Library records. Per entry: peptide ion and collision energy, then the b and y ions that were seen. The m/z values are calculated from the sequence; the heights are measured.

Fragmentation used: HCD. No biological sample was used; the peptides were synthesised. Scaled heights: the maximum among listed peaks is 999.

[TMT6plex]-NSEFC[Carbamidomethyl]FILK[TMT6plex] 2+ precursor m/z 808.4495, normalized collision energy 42
BEGIN PEAKS
add_peak(344.213, 689) <b1>
add_peak(376.276, 999) <y1>
add_peak(431.245, 400) <b2>
add_peak(489.360, 649) <y2>
add_peak(560.288, 819) <b3>
add_peak(602.444, 220) <y3>
add_peak(707.356, 340) <b4>
add_peak(749.512, 130) <y4>
add_peak(867.387, 559) <b5>
add_peak(909.543, 80) <y5>
add_peak(1014.455, 360) <b6>
add_peak(1056.611, 60) <y6>
add_peak(1127.539, 170) <b7>
add_peak(1185.654, 10) <y7>
add_peak(1240.623, 40) <b8>
add_peak(1272.686, 20) <y8>
END PEAKS

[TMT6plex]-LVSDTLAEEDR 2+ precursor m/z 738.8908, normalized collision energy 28
BEGIN PEAKS
add_peak(175.119, 999) <y1>
add_peak(290.146, 629) <y2>
add_peak(343.254, 579) <b1>
add_peak(419.188, 270) <y3>
add_peak(442.323, 390) <b2>
add_peak(529.355, 70) <b3>
add_peak(548.231, 20) <y4>
add_peak(619.268, 60) <y5>
add_peak(644.382, 729) <b4>
add_peak(745.429, 120) <b5>
add_peak(833.400, 539) <y7>
add_peak(858.513, 160) <b6>
add_peak(929.551, 120) <b7>
add_peak(948.427, 40) <y8>
add_peak(1035.459, 210) <y9>
add_peak(1058.593, 170) <b8>
add_peak(1134.527, 260) <y10>
add_peak(1187.636, 210) <b9>
add_peak(1302.663, 300) <b10>
END PEAKS

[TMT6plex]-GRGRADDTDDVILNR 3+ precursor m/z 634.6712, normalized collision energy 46
BEGIN PEAKS
add_peak(175.119, 905) <y1>
add_peak(287.192, 73) <b1>
add_peak(289.162, 187) <y2>
add_peak(307.703, 125) <y5^2>
add_peak(328.711, 94) <b4^2>
add_peak(364.230, 114) <b5^2>
add_peak(402.246, 187) <y3>
add_peak(421.743, 385) <b6^2>
add_peak(479.257, 302) <b7^2>
add_peak(515.330, 260) <y4>
add_peak(529.781, 62) <b8^2>
add_peak(587.294, 291) <b9^2>
add_peak(614.398, 645) <y5>
add_peak(623.799, 166) <y11^2>
add_peak(644.808, 999) <b10^2>
add_peak(694.342, 114) <b11^2>
add_peak(729.425, 323) <y6>
add_peak(844.452, 104) <y7>
add_peak(945.500, 187) <y8>
add_peak(1060.527, 83) <y9>
END PEAKS

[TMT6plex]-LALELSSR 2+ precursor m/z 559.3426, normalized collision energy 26
BEGIN PEAKS
add_peak(175.119, 430) <y1>
add_peak(262.151, 60) <y2>
add_peak(343.254, 450) <b1>
add_peak(349.183, 50) <y3>
add_peak(414.291, 230) <b2>
add_peak(462.267, 789) <y4>
add_peak(527.375, 170) <b3>
add_peak(591.310, 120) <y5>
add_peak(656.418, 999) <b4>
add_peak(704.394, 170) <y6>
add_peak(769.502, 330) <b5>
add_peak(775.431, 559) <y7>
add_peak(856.534, 280) <b6>
add_peak(943.566, 170) <b7>
END PEAKS

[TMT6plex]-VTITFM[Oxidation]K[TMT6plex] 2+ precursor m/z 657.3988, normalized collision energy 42
BEGIN PEAKS
add_peak(329.239, 999) <b1>
add_peak(376.276, 509) <y1>
add_peak(430.286, 889) <b2>
add_peak(523.311, 20) <y2>
add_peak(543.370, 470) <b3>
add_peak(644.418, 509) <b4>
add_peak(670.380, 30) <y3>
add_peak(771.427, 40) <y4>
add_peak(791.486, 170) <b5>
add_peak(985.559, 30) <y6>
END PEAKS

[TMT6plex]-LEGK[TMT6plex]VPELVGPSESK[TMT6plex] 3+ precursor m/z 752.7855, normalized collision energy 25
BEGIN PEAKS
add_peak(388.721, 83) <y5^2>
add_peak(463.308, 166) <y2>
add_peak(472.297, 83) <b2>
add_peak(493.326, 416) <b5^2>
add_peak(606.374, 250) <b7^2>
add_peak(636.356, 83) <y10^2>
add_peak(662.916, 583) <b8^2>
add_peak(712.450, 999) <b9^2>
add_peak(740.961, 416) <b10^2>
add_peak(776.435, 250) <y5>
add_peak(833.457, 666) <y6>
add_peak(893.030, 166) <y13^2>
add_peak(897.524, 166) <b13^2>
add_peak(932.525, 166) <y7>
add_peak(957.551, 166) <y14^2>
add_peak(985.645, 83) <b5>
add_peak(1045.609, 83) <y8>
add_peak(1271.704, 250) <y10>
END PEAKS

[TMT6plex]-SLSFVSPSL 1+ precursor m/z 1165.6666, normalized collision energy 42
BEGIN PEAKS
add_peak(219.134, 40) <y2>
add_peak(316.187, 50) <y3>
add_peak(317.202, 669) <b1>
add_peak(430.286, 500) <b2>
add_peak(517.318, 999) <b3>
add_peak(664.387, 290) <b4>
add_peak(763.455, 60) <b5>
add_peak(850.487, 10) <b6>
END PEAKS

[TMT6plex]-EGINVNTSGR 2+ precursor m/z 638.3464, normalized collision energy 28
BEGIN PEAKS
add_peak(175.119, 490) <y1>
add_peak(232.140, 100) <y2>
add_peak(319.172, 160) <y3>
add_peak(359.213, 999) <b1>
add_peak(416.234, 340) <b2>
add_peak(420.220, 130) <y4>
add_peak(529.318, 500) <b3>
add_peak(534.263, 240) <y5>
add_peak(633.331, 180) <y6>
add_peak(643.361, 709) <b4>
add_peak(742.430, 619) <b5>
add_peak(747.374, 430) <y7>
add_peak(856.473, 420) <b6>
add_peak(860.458, 110) <y8>
add_peak(917.480, 859) <y9>
add_peak(957.520, 220) <b7>
add_peak(1044.552, 170) <b8>
add_peak(1101.574, 310) <b9>
END PEAKS

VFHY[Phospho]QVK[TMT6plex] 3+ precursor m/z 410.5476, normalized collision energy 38
BEGIN PEAKS
add_peak(376.276, 999) <y1>
add_peak(384.203, 110) <b3>
add_peak(475.344, 170) <y2>
add_peak(492.249, 130) <y5^2>
add_peak(565.784, 50) <y6^2>
add_peak(603.403, 80) <y3>
add_peak(627.233, 30) <b4>
add_peak(755.291, 30) <b5>
add_peak(846.432, 140) <y4>
END PEAKS

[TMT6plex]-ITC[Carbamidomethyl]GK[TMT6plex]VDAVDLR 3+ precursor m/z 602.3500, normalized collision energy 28
BEGIN PEAKS
add_peak(175.119, 40) <y1>
add_peak(288.203, 809) <y2>
add_peak(343.254, 30) <b1>
add_peak(509.810, 10) <b5^2>
add_peak(559.344, 30) <b6^2>
add_peak(573.336, 50) <y5>
add_peak(616.857, 190) <b7^2>
add_peak(652.376, 20) <b8^2>
add_peak(701.910, 20) <b9^2>
add_peak(731.898, 30) <y11^2>
add_peak(759.424, 999) <b10^2>
add_peak(815.966, 20) <b11^2>
END PEAKS

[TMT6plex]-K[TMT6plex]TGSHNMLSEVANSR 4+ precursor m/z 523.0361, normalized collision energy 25
BEGIN PEAKS
add_peak(175.119, 30) <y1>
add_peak(273.653, 20) <y5^2>
add_peak(323.868, 40) <b5^3>
add_peak(361.882, 999) <b6^3>
add_peak(376.194, 60) <y3>
add_peak(381.691, 20) <y7^2>
add_peak(405.562, 869) <b7^3>
add_peak(416.768, 20) <b4^2>
add_peak(443.257, 270) <b8^3>
add_peak(447.231, 290) <y4>
add_peak(472.267, 160) <b9^3>
add_peak(485.298, 240) <b5^2>
add_peak(515.282, 230) <b10^3>
add_peak(542.319, 230) <b6^2>
add_peak(546.299, 260) <y5>
add_peak(548.304, 80) <b11^3>
add_peak(607.839, 210) <b7^2>
add_peak(639.008, 20) <b14^3>
add_peak(664.381, 110) <b8^2>
add_peak(675.342, 180) <y6>
add_peak(707.897, 50) <b9^2>
add_peak(762.374, 749) <y7>
add_peak(772.419, 120) <b10^2>
add_peak(875.458, 230) <y8>
add_peak(1006.499, 40) <y9>
END PEAKS

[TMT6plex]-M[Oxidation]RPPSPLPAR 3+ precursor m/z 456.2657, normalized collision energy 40
BEGIN PEAKS
add_peak(172.108, 40) <y3^2>
add_peak(175.119, 999) <y1>
add_peak(246.156, 20) <y2>
add_peak(277.176, 80) <y5^2>
add_peak(320.692, 10) <y6^2>
add_peak(343.209, 599) <y3>
add_peak(369.219, 50) <y7^2>
add_peak(377.206, 30) <b1>
add_peak(407.726, 70) <b5^2>
add_peak(417.745, 170) <y8^2>
add_peak(456.293, 130) <y4>
add_peak(495.796, 370) <y9^2>
add_peak(512.794, 60) <b7^2>
add_peak(553.346, 929) <y5>
add_peak(640.378, 250) <y6>
add_peak(737.430, 300) <y7>
add_peak(834.483, 599) <y8>
END PEAKS

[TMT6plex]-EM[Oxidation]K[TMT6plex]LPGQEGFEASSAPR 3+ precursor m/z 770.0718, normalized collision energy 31
BEGIN PEAKS
add_peak(175.119, 110) <y1>
add_peak(272.172, 150) <y2>
add_peak(343.209, 60) <y3>
add_peak(359.213, 180) <b1>
add_peak(430.241, 50) <y4>
add_peak(432.257, 160) <b3^2>
add_peak(488.799, 999) <b4^2>
add_peak(506.248, 30) <b2>
add_peak(517.273, 100) <y5>
add_peak(537.325, 50) <b5^2>
add_peak(565.836, 130) <b6^2>
add_peak(588.310, 370) <y6>
add_peak(629.865, 250) <b7^2>
add_peak(666.813, 240) <y13^2>
add_peak(694.386, 370) <b8^2>
add_peak(717.353, 140) <y7>
add_peak(722.897, 160) <b9^2>
add_peak(796.431, 120) <b10^2>
add_peak(860.953, 270) <b11^2>
add_peak(863.506, 20) <b3>
add_peak(896.471, 90) <b12^2>
add_peak(901.984, 100) <y15^2>
add_peak(921.442, 390) <y9>
add_peak(939.987, 60) <b13^2>
add_peak(975.501, 110) <y16^2>
add_peak(976.590, 100) <b4>
add_peak(983.503, 90) <b14^2>
add_peak(1019.022, 140) <b15^2>
add_peak(1050.485, 200) <y10>
add_peak(1067.548, 60) <b16^2>
add_peak(1178.544, 60) <y11>
add_peak(1235.565, 100) <y12>
add_peak(1332.618, 549) <y13>
add_peak(1445.702, 40) <y14>
END PEAKS

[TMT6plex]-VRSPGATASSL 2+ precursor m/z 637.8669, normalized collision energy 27
BEGIN PEAKS
add_peak(132.102, 40) <y1>
add_peak(219.134, 260) <y2>
add_peak(306.166, 110) <y3>
add_peak(329.239, 40) <b1>
add_peak(363.727, 20) <b5^2>
add_peak(377.203, 30) <y4>
add_peak(399.245, 50) <b6^2>
add_peak(449.769, 80) <b7^2>
add_peak(478.251, 40) <y5>
add_peak(485.288, 270) <b8^2>
add_peak(528.804, 679) <b9^2>
add_peak(572.320, 999) <b10^2>
add_peak(703.362, 120) <y8>
add_peak(790.394, 20) <y9>
add_peak(797.483, 50) <b6>
add_peak(898.531, 50) <b7>
add_peak(946.495, 40) <y10>
add_peak(969.568, 120) <b8>
add_peak(1056.600, 90) <b9>
END PEAKS